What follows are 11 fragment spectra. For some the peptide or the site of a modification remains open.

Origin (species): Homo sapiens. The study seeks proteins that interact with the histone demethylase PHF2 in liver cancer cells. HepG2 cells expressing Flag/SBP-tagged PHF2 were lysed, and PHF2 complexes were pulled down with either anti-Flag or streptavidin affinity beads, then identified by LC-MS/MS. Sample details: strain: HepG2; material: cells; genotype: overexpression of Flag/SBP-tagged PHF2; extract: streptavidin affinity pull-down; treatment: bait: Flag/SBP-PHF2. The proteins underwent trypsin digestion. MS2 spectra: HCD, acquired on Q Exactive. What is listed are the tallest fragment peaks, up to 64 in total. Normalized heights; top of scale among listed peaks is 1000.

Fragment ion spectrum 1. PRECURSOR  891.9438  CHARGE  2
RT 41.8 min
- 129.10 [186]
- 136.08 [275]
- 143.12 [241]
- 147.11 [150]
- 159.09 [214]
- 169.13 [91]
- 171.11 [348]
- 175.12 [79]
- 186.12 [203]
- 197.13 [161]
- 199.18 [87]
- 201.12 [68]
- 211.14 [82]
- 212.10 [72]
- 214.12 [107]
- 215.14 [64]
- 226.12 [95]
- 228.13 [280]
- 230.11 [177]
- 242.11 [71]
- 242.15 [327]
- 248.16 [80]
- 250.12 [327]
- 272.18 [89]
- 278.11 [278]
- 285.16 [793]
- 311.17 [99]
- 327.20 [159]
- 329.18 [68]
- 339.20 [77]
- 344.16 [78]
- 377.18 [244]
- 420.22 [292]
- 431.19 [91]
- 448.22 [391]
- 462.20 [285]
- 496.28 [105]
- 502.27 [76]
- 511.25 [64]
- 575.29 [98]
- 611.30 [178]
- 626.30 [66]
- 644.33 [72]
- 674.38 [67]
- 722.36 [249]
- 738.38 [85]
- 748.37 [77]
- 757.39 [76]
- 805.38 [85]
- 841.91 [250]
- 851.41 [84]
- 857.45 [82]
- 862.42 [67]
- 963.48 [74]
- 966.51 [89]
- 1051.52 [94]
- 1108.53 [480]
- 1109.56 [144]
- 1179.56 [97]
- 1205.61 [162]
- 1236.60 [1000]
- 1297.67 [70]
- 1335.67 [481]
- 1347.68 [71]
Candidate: AVNYVGAGTVEFIMD(-18.01)SK - 75%; or AVNYVGAGTVEFIMDS(-18.01)K - 10%
Protein's organism: Homo sapiens | Measured neutral mass: 1781.873 Da
Peak annotations, assuming the first: 147.11 y1, 462.20 y4, 575.29 y5, 722.36 y6, 851.41 y7, 1051.52 y9, 1108.53 y10, 1179.56 y11, 1236.60 y12, 1335.67 y13, 171.11 b2, 285.16 b3, 448.22 b4, 129.10 y1-H2O, 431.19 b4-NH3, 143.12 a2, 420.22 a4, 186.12 int(VN-CO), 201.12 int(TV), 212.10 int(AGT-H2O), 214.12 int(VN), 228.13 int(VGA), 230.11 int(AGT), 250.12 int(NY-CO), 278.11 int(NY), 329.18 int(AGTV), 377.18 int(VNY), 136.08 imm Y

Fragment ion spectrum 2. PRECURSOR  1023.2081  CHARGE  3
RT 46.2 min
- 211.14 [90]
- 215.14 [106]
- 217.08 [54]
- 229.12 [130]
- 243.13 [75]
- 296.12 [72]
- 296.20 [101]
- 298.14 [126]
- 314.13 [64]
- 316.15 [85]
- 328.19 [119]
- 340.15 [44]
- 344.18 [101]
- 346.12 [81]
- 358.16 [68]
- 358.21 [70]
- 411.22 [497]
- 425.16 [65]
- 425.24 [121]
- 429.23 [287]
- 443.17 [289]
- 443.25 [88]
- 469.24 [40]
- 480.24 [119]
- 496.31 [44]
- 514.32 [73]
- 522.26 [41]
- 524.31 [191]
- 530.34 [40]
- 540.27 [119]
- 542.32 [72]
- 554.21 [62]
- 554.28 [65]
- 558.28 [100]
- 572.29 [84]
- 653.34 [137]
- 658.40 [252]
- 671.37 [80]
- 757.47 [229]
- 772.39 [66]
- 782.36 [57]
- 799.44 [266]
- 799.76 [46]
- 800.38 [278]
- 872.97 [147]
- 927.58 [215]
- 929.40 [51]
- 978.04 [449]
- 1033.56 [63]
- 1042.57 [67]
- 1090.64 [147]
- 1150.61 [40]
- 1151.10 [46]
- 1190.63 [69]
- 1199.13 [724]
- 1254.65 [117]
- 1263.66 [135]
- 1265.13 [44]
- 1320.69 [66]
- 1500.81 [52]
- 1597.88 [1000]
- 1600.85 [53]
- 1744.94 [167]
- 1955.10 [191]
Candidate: LDVTIEPSEEPLFPAD(-18.01)ELYGIVGANLKR - 75%; or LDVTIEPSEEPLFPADE(-18.01)LYGIVGANLKR - 10%
Protein's organism: Homo sapiens | Measured neutral mass: 3066.602 Da
Peak annotations, assuming the first: 530.34 y4, 658.40 y6, 757.47 y7, 927.58 y9, 1090.64 y10, 1500.81 y14, 1597.88 y15, 799.44 y15++, 1744.94 y16, 872.97 y16++, 1955.10 y18, 978.04 y18++, 1042.57 y19++, 1150.61 y21++, 1199.13 y22++, 1263.66 y23++, 229.12 b2, 328.19 b3, 429.23 b4, 542.32 b5, 671.37 b6, 1033.56 y19-H2O++, 1190.63 y22-NH3++, 1254.65 y23-H2O++, 411.22 b4-H2O, 524.31 b5-H2O, 653.34 b6-H2O, 514.32 a5, 215.14 int(TI), 243.13 int(IE), 296.12 int(EPS-H2O), 298.14 int(DVT-H2O), 314.13 int(EPS), 316.15 int(DVT), 344.18 int(TIE), 346.12 int(SEE)

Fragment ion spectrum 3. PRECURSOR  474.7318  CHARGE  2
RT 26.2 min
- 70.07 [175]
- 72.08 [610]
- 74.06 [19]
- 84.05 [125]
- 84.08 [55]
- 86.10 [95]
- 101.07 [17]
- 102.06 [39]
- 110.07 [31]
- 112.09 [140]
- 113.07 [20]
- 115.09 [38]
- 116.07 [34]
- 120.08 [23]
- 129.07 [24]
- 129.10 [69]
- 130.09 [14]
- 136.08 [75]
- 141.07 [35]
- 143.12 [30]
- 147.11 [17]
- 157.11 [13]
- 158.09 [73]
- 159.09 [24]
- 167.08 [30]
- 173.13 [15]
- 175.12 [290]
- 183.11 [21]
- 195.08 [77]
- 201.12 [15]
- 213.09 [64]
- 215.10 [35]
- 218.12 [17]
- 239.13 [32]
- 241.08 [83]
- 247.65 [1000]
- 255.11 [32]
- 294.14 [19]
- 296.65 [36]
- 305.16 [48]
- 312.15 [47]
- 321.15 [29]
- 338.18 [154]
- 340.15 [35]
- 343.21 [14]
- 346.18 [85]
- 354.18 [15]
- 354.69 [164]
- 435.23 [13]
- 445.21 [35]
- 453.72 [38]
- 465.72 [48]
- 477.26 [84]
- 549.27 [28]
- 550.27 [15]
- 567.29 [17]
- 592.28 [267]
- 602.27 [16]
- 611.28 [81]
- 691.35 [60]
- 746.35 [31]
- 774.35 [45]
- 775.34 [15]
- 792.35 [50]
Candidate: EE(-18.01)VDRYR - 45%; or E(-18.01)EVDRYR - 45%
Protein's organism: Homo sapiens | Measured neutral mass: 947.449 Da
Peak annotations, assuming the first: 175.12 y1, 338.18 y2, 305.16 y4++, 354.69 y5++, 241.08 b2, 340.15 b3, 611.28 b5, 774.35 b6, 157.11 y1-H2O, 158.09 y1-NH3, 321.15 y2-NH3, 477.26 y3-NH3, 592.28 y4-NH3, 296.65 y4-NH3++, 691.35 y5-NH3, 346.18 y5-NH3++, 102.06 a1, 213.09 a2, 312.15 a3, 746.35 a6, 465.72 precursor-H2O++, 215.10 int(VD), 72.08 imm V, 84.05 imm E-H2O, 112.09 imm R-NH3, 136.08 imm Y

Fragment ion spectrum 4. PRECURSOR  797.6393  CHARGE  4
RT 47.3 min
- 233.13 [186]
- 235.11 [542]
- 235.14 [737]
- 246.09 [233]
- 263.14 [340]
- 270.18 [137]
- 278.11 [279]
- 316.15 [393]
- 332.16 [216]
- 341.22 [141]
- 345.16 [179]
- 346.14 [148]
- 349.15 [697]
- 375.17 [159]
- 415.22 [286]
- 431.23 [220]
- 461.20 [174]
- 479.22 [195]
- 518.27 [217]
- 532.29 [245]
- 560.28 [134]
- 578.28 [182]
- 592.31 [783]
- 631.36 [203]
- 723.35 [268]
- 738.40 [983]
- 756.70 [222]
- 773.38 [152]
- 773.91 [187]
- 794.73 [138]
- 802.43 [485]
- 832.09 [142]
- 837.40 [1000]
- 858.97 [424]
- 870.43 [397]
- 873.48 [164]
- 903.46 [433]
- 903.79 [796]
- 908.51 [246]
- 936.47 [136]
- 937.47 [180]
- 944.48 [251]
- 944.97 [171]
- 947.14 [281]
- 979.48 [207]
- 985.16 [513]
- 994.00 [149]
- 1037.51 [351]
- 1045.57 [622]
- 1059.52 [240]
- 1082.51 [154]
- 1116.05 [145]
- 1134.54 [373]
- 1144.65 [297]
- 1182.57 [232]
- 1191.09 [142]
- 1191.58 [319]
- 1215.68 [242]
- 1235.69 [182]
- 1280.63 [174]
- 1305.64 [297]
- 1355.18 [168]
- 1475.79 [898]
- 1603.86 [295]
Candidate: AYNMVDIIH(+57.02)SVVDEREFFEIMPNYAK - 40%
Measured neutral mass: 3186.528 Da
Peak annotations: 592.31 y5, 723.35 y6, 837.40 y13++, 994.00 y16++, 1037.51 y17++, 1134.54 y18++, 756.70 y18+++, 1191.09 y19++, 832.09 y20+++, 870.43 y21+++, 903.46 y22+++, 947.14 y23+++, 985.16 y24+++, 235.11 b2, 349.15 b3, 1182.57 y19-NH3++, 345.16 int(NMV), 346.14 int(MVD), 375.17 int(PNY), 903.79 y22+++ isotope, 1191.58 y19++ isotope

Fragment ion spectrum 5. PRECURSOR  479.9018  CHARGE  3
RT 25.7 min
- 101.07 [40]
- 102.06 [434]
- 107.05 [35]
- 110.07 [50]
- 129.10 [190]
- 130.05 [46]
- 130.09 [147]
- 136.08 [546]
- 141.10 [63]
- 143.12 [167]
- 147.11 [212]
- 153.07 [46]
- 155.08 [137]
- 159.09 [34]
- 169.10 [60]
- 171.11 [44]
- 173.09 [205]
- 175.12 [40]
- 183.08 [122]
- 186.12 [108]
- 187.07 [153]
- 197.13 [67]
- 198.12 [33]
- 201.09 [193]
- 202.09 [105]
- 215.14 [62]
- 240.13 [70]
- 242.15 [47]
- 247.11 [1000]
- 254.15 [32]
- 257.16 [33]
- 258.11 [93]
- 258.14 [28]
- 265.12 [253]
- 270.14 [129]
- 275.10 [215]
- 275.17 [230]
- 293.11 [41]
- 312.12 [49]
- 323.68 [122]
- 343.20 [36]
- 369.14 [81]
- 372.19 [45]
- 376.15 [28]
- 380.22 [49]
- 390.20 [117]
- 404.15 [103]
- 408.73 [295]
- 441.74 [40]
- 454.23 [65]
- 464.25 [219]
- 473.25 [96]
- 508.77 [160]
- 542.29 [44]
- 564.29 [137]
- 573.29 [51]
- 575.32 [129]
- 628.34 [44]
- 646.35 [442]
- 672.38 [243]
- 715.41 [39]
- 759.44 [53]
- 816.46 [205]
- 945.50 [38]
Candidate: EYEAEGIAK(+57.02)DGAK - 75%
Measured neutral mass: 1436.684 Da
Peak annotations: 147.11 y1, 275.17 y3, 390.20 y4, 575.32 y5, 646.35 y6, 323.68 y6++, 759.44 y7, 380.22 y7++, 816.46 y8, 408.73 y8++, 945.50 y9, 473.25 y9++, 508.77 y10++, 573.29 y11++, 293.11 b2, 129.10 y1-H2O, 130.09 y1-NH3, 257.16 y3-H2O, 372.19 y4-H2O, 628.34 y6-H2O, 464.25 y9-H2O++, 564.29 y11-H2O++, 275.10 b2-H2O, 404.15 b3-H2O, 102.06 a1, 265.12 a2, 143.12 int(GI-CO), 171.11 int(GI), 173.09 int(EA-CO), 183.08 int(EA-H2O), 187.07 int(EG), 201.09 int(EA), 242.15 int(GIA), 258.11 int(AEG), 136.08 imm Y

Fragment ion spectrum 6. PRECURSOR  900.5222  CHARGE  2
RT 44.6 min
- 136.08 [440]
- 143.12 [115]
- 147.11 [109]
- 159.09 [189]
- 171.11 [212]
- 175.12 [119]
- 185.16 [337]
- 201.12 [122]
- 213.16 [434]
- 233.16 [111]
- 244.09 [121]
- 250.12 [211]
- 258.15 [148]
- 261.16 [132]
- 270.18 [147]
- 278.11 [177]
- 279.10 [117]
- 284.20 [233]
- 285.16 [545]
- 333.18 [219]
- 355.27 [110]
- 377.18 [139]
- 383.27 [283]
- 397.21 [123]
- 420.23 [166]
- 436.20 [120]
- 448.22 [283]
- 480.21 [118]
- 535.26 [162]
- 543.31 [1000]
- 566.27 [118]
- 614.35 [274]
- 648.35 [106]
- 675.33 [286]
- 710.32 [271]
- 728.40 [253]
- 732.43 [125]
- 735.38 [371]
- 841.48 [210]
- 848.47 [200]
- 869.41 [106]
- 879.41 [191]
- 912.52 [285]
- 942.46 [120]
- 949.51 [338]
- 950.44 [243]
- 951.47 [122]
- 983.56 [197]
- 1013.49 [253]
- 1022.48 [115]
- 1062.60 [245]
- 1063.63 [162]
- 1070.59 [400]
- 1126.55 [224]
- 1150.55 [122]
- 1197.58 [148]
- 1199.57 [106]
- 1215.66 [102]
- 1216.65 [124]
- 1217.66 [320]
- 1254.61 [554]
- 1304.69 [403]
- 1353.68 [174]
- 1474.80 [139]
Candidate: LVLGLSFSAALNAPIE(+57.02)K - 85%
Precursor mass error: +5.9 ppm | Protein's organism: Homo sapiens | Measured neutral mass: 1799.030 Da
Peak annotations: 147.11 y1, 333.18 y2, 543.31 y4, 614.35 y5, 728.40 y6, 841.48 y7, 912.52 y8, 983.56 y9, 1070.59 y10, 1217.66 y11, 1304.69 y12, 1474.80 y14, 213.16 b2, 383.27 b4, 185.16 a2, 355.27 a4, 258.15 int(GLS), 270.18 int(VLG), 284.20 int(LGL), 377.18 int(FSAA), 397.21 int(PIE(+57.02))

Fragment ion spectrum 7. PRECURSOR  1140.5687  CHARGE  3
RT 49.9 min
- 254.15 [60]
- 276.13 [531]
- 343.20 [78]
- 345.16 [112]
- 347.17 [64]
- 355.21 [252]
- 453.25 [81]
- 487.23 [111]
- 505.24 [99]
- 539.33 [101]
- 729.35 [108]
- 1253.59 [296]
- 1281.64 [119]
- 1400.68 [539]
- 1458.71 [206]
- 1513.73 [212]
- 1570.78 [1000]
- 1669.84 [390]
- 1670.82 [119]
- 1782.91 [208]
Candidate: FQSAAIGALQEASEAYLVGLFED(-18.01)TNLC(+57.02)AIHAK - 30%
Measured neutral mass: 3418.684 Da
Peak annotations: 355.21 y3, 539.33 y5, 1253.59 y11, 1400.68 y12, 1513.73 y13, 1570.78 y14, 1669.84 y15, 1782.91 y16, 276.13 b2, 505.24 b5, 345.16 b3-H2O, 487.23 b5-H2O, 729.35 b8-NH3, 343.20 int(SAAI)

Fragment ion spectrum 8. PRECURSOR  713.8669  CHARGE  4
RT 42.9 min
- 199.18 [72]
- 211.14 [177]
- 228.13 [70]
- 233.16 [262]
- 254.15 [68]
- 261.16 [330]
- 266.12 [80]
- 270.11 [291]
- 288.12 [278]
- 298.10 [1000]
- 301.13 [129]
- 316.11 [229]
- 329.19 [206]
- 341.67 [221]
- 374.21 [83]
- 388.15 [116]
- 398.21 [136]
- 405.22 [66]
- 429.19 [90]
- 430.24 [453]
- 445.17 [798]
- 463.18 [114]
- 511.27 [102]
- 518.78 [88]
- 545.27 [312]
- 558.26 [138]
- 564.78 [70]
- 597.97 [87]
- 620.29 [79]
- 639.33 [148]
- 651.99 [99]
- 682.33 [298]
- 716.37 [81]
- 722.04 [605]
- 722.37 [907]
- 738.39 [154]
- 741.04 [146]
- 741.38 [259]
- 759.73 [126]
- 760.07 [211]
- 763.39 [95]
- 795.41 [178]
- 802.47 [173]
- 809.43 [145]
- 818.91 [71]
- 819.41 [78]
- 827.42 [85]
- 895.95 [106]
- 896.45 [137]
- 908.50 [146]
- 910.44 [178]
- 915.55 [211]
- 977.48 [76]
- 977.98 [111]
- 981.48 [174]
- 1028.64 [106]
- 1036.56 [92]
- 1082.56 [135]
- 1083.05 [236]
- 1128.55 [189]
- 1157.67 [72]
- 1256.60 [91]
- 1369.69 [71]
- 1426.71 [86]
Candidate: EE(+57.02)FLIPIYHQVAVQFADLHDTPGR - 35%; or E(+57.02)EFLIPIYHQVAVQFADLHDTPGR - 35%
Measured neutral mass: 2851.438 Da
Peak annotations, assuming the first: 329.19 y3, 430.24 y4, 545.27 y5, 682.33 y6, 341.67 y6++, 795.41 y7, 398.21 y7++, 910.44 y8, 981.48 y9, 1128.55 y10, 564.78 y10++, 1256.60 y11, 1426.71 y13, 763.39 y14++, 827.42 y15++, 895.95 y16++, 977.48 y17++, 651.99 y17+++, 1082.56 y19++, 722.04 y19+++, 759.73 y20+++, 316.11 b2, 463.18 b3, 620.29 y11-NH3++, 818.91 y15-NH3++, 298.10 b2-H2O, 445.17 b3-H2O, 558.26 b4-H2O, 288.12 a2, 211.14 int(IP), 228.13 int(QV), 233.16 int(FL-CO), 261.16 int(FL), 266.12 int(HQ), 301.13 int(YH), 374.21 int(PIY), 429.19 int(YHQ), 511.27 int(PIYH), 639.33 int(PIYHQ), 738.39 int(PIYHQV), 722.37 y19+++ isotope, 760.07 y20+++ isotope, 819.41 y15-NH3++ isotope, 896.45 y16++ isotope, 977.98 y17++ isotope, 1083.05 y19++ isotope

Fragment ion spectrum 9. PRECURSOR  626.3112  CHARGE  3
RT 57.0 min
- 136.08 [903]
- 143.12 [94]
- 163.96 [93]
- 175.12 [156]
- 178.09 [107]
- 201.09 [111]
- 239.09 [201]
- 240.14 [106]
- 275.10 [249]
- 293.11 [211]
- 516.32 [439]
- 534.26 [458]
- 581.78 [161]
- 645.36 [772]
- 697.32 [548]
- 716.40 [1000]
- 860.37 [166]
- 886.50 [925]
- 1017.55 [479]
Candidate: (+42.01)-YSLQYYMGLAEELVR - 90%
Precursor mass error: +2.2 ppm | Protein's organism: Homo sapiens | Measured neutral mass: 1875.912 Da
Peak annotations: 175.12 y1, 516.32 y4, 645.36 y5, 716.40 y6, 886.50 y8, 1017.55 y9, 293.11 b2, 534.26 b4, 697.32 b5, 860.37 b6, 275.10 b2-H2O, 178.09 a1, 201.09 int(AE), 136.08 imm Y

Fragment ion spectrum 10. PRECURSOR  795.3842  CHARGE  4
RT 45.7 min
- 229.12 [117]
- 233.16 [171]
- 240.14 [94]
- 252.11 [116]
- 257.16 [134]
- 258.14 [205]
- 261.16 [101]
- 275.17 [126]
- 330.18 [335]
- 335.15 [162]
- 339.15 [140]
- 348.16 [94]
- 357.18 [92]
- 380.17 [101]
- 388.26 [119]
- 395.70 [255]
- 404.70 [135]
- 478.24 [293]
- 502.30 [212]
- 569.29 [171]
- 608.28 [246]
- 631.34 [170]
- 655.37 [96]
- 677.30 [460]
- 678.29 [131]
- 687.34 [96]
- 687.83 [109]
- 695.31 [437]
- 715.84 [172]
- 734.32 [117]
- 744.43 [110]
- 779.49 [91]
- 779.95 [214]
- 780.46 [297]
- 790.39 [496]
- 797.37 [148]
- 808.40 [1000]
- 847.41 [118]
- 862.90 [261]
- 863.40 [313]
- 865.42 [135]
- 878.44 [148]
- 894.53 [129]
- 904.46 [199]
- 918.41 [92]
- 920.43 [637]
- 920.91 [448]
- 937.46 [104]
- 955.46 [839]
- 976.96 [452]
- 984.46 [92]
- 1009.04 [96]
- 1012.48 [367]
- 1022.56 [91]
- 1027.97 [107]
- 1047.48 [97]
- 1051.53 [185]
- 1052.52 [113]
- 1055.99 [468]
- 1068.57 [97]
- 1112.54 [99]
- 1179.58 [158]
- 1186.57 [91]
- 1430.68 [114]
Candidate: HNQVESIFLSAIDMYGH(+57.02)QFC(+57.02)IENLQK - 90%
Precursor mass error: +2.0 ppm | Protein's organism: Homo sapiens | Measured neutral mass: 3177.508 Da
Peak annotations: 275.17 y2, 388.26 y3, 502.30 y4, 631.34 y5, 744.43 y6, 904.46 y7, 1051.53 y8, 1179.58 y9, 687.34 y10++, 1430.68 y11, 715.84 y11++, 797.37 y12++, 862.90 y13++, 976.96 y15++, 1012.48 y16++, 1055.99 y17++, 1112.54 y18++, 252.11 b2, 380.17 b3, 608.28 b5, 695.31 b6, 348.16 b6++, 808.40 b7, 404.70 b7++, 955.46 b8, 478.24 b8++, 257.16 y2-H2O, 258.14 y2-NH3, 1047.48 y17-NH3++, 677.30 b6-H2O, 678.29 b6-NH3, 339.15 b6-H2O++, 790.39 b7-H2O, 395.70 b7-H2O++, 937.46 b8-H2O, 569.29 b10-H2O++, 229.12 int(VE), 233.16 int(IF-CO), 261.16 int(IF), 357.18 int(QVE), 687.83 y10++ isotope, 863.40 y13++ isotope

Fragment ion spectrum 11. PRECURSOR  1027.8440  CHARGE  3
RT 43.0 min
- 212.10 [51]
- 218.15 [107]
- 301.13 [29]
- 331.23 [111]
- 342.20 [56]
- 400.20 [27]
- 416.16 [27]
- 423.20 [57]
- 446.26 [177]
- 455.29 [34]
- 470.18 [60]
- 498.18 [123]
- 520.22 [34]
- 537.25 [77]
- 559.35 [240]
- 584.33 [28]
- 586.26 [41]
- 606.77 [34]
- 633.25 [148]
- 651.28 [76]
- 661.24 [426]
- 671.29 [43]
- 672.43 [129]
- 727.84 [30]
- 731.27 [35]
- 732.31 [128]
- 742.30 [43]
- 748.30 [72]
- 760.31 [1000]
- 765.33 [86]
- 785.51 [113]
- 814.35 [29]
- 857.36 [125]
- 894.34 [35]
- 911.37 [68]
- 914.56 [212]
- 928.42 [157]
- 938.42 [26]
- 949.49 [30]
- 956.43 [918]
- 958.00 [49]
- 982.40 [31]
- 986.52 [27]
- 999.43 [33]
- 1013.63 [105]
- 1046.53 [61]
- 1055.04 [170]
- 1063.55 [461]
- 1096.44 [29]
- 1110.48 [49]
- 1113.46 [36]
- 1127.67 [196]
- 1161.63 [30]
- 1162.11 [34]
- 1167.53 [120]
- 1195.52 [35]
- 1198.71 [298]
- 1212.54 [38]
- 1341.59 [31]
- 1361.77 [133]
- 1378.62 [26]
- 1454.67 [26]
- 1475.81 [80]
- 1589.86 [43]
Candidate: (+43.01)-MADHYVPVPGGPNNNNYANVELILDIAK - 85%
Precursor mass error: +2.5 ppm | Protein's organism: Homo sapiens | Measured neutral mass: 3080.510 Da
Peak annotations: 218.15 y2, 331.23 y3, 446.26 y4, 559.35 y5, 672.43 y6, 785.51 y7, 914.56 y8, 1013.63 y9, 1127.67 y10, 1198.71 y11, 1361.77 y12, 1475.81 y13, 1589.86 y14, 958.00 y17++, 986.52 y18++, 1063.55 y20++, 498.18 b4, 661.24 b5, 760.31 b6, 857.36 b7, 956.43 b8, 1167.53 b11, 1378.62 b13, 949.49 y17-NH3++, 1055.04 y20-NH3++, 742.30 b6-H2O, 938.42 b8-H2O, 470.18 a4, 633.25 a5, 732.31 a6, 212.10 int(PN), 301.13 int(HY), 342.20 int(VEL), 400.20 int(HYV), 416.16 int(DHY), 423.20 int(PGGPN), 455.29 int(VELI)